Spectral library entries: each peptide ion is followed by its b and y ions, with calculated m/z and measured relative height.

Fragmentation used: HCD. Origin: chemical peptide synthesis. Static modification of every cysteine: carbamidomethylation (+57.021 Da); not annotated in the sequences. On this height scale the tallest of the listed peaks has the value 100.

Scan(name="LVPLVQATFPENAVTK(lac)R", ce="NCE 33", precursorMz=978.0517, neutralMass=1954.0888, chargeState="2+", productMz=[175.119, 213.160, 310.213, 423.297, 476.283, 575.351, 760.431, 871.975, 889.474, 986.527, 1133.595, 1234.643, 1305.680, 1433.738, 1532.807, 1645.891, 1742.944], RelativeIntensity=[19.5, 9.5, 34.8, 9.9, 4.7, 3.6, 6.3, 7.7, 3.9, 100.0, 36.1, 55.7, 49.6, 56.8, 19.5, 3.1, 7.7], ann=["y1", "b2", "b3", "b4", "y3", "y4", "y6", "y15^2+", "y7", "y8", "y9", "y10", "y11", "y12", "y13", "y14", "y15"])

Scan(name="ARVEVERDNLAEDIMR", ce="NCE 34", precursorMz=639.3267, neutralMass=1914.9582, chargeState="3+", productMz=[175.119, 228.146, 306.159, 327.214, 419.243, 420.738, 456.257, 478.251, 534.270, 535.273, 555.325, 591.815, 616.806, 627.333, 663.313, 681.328, 684.367, 691.855, 730.862, 734.350, 749.368, 795.383, 805.910, 844.917, 847.434, 871.431, 955.496, 961.477, 1076.504], RelativeIntensity=[34.3, 5.6, 4.3, 1.1, 40.2, 4.2, 8.8, 15.4, 8.1, 7.3, 5.3, 5.5, 8.5, 4.9, 14.4, 1.7, 9.6, 9.1, 13.6, 21.2, 100.0, 13.5, 14.1, 26.0, 7.9, 11.0, 0.8, 7.2, 4.3], ann=["y1", "b2", "y2", "b3", "y3", "b7^2+", "b4", "b8^2+", "y4", "b9^2+", "b5", "b10^2+", "y10^2+", "b11^2+", "y5", "y11^2+", "b6", "b12^2+", "y12^2+", "y6", "b13^2+", "y13^2+", "b14^2+", "y14^2+", "y7", "b15^2+", "b8", "y8", "y9"])

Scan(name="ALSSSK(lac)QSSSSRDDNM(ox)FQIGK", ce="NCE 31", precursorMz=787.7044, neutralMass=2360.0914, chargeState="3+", productMz=[147.113, 185.128, 204.134, 317.218, 359.193, 445.277, 446.225, 592.345, 620.293, 750.841, 754.845, 794.357, 853.424, 858.386, 861.431, 958.444, 968.451, 1001.960, 1035.495, 1045.476, 1083.478, 1088.992, 1145.534, 1239.579], RelativeIntensity=[21.2, 100.0, 41.6, 22.9, 5.3, 13.9, 1.4, 3.3, 6.2, 22.5, 3.3, 69.2, 2.4, 39.4, 4.4, 35.8, 11.6, 15.5, 0.7, 44.3, 2.7, 64.7, 2.0, 2.4], ann=["y1", "b2", "y2", "y3", "b4", "y4", "b5", "y5", "y10^2+", "y13^2+", "b14^2+", "y14^2+", "y7", "y15^2+", "b8", "y16^2+", "y8", "y17^2+", "b10", "y18^2+", "y9", "y19^2+", "y20^2+", "y10"])

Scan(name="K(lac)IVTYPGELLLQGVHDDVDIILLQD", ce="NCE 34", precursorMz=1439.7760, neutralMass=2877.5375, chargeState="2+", productMz=[134.045, 262.103, 314.207, 375.187, 413.276, 488.271, 514.324, 601.356, 677.387, 1073.588, 1295.648], RelativeIntensity=[3.5, 28.7, 100.0, 9.8, 52.5, 2.1, 20.1, 2.4, 7.6, 2.5, 2.5], ann=["y1", "y2", "b2", "y3", "b3", "y4", "b4", "y5", "b5", "b9", "y11"])

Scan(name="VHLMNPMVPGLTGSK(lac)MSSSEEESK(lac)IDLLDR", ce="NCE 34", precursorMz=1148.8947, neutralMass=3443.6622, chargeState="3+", productMz=[175.119, 237.135, 290.146, 350.219, 403.230, 481.259, 516.314, 595.302, 631.341, 744.425, 823.395, 922.464, 944.541, 1031.573, 1076.538, 1160.616, 1262.110, 1289.658, 1290.670, 1505.733, 1592.765, 1679.797, 1810.838], RelativeIntensity=[54.4, 24.7, 21.4, 36.5, 29.7, 13.7, 35.3, 50.1, 49.0, 18.8, 33.0, 100.0, 20.5, 38.6, 8.0, 20.5, 24.4, 28.3, 10.5, 16.2, 16.0, 37.7, 16.9], ann=["y1", "b2", "y2", "b3", "y3", "b4", "y4", "b5", "y5", "y6", "b7", "b8", "y7", "y8", "b10", "y9", "y22^2+", "y10", "b12", "y12", "y13", "y14", "y15"])

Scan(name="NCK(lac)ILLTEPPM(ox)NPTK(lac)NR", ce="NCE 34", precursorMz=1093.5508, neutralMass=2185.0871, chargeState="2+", productMz=[175.119, 289.162, 489.278, 523.258, 571.785, 687.378, 801.421, 1044.539, 1045.510, 1142.562, 1271.605, 1372.653, 1485.737, 1598.821, 1711.905], RelativeIntensity=[17.7, 7.2, 5.3, 3.6, 5.6, 19.9, 5.5, 11.6, 8.3, 100.0, 11.9, 23.2, 15.0, 13.0, 4.1], ann=["y1", "y2", "y3", "y8^2+", "y9^2+", "y5", "y6", "b8", "y8", "y9", "y10", "y11", "y12", "y13", "y14"])

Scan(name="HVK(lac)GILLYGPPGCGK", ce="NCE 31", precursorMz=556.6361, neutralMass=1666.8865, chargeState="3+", productMz=[147.113, 204.134, 237.135, 247.640, 259.623, 304.182, 336.660, 360.724, 417.266, 421.186, 437.251, 494.272, 527.308, 607.356, 672.313, 720.440, 833.524, 835.377, 996.588, 1053.609], RelativeIntensity=[24.7, 4.1, 20.3, 2.9, 2.8, 20.5, 33.4, 5.0, 1.7, 8.5, 6.3, 3.6, 19.6, 65.7, 75.7, 100.0, 55.0, 1.6, 1.1, 5.8], ann=["y1", "y2", "b2", "b4^2+", "y5^2+", "b5^2+", "y7^2+", "b6^2+", "b7^2+", "y4", "b3", "b4", "b9^2+", "b5", "y7", "b6", "b7", "y8", "b8", "b9"])

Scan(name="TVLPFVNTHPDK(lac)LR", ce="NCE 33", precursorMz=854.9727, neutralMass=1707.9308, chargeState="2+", productMz=[175.119, 201.123, 288.203, 314.207, 411.260, 488.319, 526.778, 576.312, 603.346, 649.846, 698.373, 700.399, 754.915, 837.458, 938.505, 1052.548, 1151.617, 1298.685, 1395.738], RelativeIntensity=[18.8, 100.0, 3.2, 12.4, 3.9, 28.2, 1.9, 9.1, 2.9, 3.7, 30.7, 77.1, 7.3, 33.1, 17.7, 38.8, 14.8, 8.3, 33.9], ann=["y1", "b2", "y2", "b3", "b4", "y3", "y8^2+", "y9^2+", "y4", "y10^2+", "y11^2+", "y5", "y12^2+", "y6", "y7", "y8", "y9", "y10", "y11"])

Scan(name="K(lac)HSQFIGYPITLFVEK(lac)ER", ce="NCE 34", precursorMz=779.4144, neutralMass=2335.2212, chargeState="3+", productMz=[175.119, 213.111, 304.162, 338.182, 366.698, 425.214, 435.727, 440.232, 504.278, 517.259, 553.273, 565.785, 633.320, 652.366, 672.851, 700.341, 732.389, 813.425, 870.447, 879.457, 992.541, 1033.510, 1093.589, 1206.673, 1243.647, 1303.726, 1344.695, 1523.810], RelativeIntensity=[21.0, 1.8, 8.0, 20.8, 1.2, 4.0, 2.2, 2.6, 23.4, 8.1, 9.3, 5.7, 42.9, 3.4, 1.4, 24.6, 59.8, 21.2, 55.6, 100.0, 41.8, 96.4, 87.7, 17.9, 4.2, 37.9, 2.3, 1.7], ann=["y1", "b3^2+", "y2", "b2", "y5^2+", "b3", "b7^2+", "y6^2+", "y3", "b8^2+", "b4", "b9^2+", "y4", "y10^2+", "b11^2+", "b5", "y5", "b6", "b7", "y6", "y7", "b8", "y8", "y9", "b10", "y10", "b11", "y12"])

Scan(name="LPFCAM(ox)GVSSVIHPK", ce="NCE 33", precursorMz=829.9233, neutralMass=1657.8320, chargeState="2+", productMz=[147.113, 211.144, 244.166, 358.213, 381.224, 494.309, 593.377, 680.409, 767.441, 793.337, 866.509, 923.531, 1070.566, 1141.603], RelativeIntensity=[14.2, 35.1, 100.0, 9.6, 47.8, 7.4, 6.0, 7.8, 38.5, 7.7, 6.3, 39.3, 21.9, 18.5], ann=["y1", "b2", "y2", "b3", "y3", "y4", "y5", "y6", "y7", "b7", "y8", "y9", "y10", "y11"])

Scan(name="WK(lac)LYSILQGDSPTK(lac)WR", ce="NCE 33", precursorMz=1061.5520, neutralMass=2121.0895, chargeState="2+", productMz=[175.119, 361.198, 387.203, 500.287, 561.314, 663.350, 750.382, 759.415, 846.447, 961.474, 1018.495, 1146.554, 1259.638, 1372.722, 1459.754, 1460.742, 1622.817, 1735.901], RelativeIntensity=[24.9, 13.2, 94.5, 54.8, 3.9, 10.1, 5.1, 22.2, 100.0, 13.1, 62.7, 59.9, 98.9, 30.8, 55.6, 29.3, 45.7, 40.7], ann=["y1", "y2", "b2", "b3", "y3", "b4", "b5", "y5", "y6", "y7", "y8", "y9", "y10", "y11", "y12", "b12", "y13", "y14"])

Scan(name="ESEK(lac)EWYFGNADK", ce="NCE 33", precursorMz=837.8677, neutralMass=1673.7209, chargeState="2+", productMz=[147.113, 217.082, 262.140, 333.177, 447.220, 504.241, 651.310, 729.830, 814.373, 1000.452, 1129.495, 1329.611], RelativeIntensity=[35.3, 8.6, 27.1, 28.4, 12.1, 78.6, 100.0, 11.4, 89.3, 88.2, 74.7, 17.7], ann=["y1", "b2", "y2", "y3", "y4", "y5", "y6", "y11^2+", "y7", "y8", "y9", "y10"])